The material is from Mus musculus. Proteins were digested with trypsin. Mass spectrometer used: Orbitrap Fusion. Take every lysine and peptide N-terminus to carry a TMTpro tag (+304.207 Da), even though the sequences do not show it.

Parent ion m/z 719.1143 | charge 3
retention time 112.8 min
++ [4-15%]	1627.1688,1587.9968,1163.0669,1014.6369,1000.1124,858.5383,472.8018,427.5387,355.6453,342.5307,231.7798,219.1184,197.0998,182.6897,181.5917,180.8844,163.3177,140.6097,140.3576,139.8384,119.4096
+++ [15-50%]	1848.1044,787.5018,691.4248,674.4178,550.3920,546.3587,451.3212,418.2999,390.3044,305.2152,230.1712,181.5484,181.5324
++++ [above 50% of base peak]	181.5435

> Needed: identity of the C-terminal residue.
K, that is, lysine.

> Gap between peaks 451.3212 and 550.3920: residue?
The gap is 99.0708, which matches valine (V), residue mass 99.0684.

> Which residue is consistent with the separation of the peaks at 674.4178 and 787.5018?
Measured gap 113.0840 versus residue mass 113.0841: a match to leucine or isoleucine (L/I).

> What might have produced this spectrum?
IQQIAEGEKVK
Assignment confidence: 99%

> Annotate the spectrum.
{"tag ion": 305.2152, "b3": 674.4178, "b1": 418.2999, "a1": 390.3044, "y1": 451.3212, "y2": 550.3920, "b4": 787.5018, "b2": 546.3587, "b5": 858.5383}

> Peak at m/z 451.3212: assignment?
For m/z 451.3212, the assignment is y1: the last residue (K), charge 1+.

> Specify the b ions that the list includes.
b1, b2, b3, b4 and b5.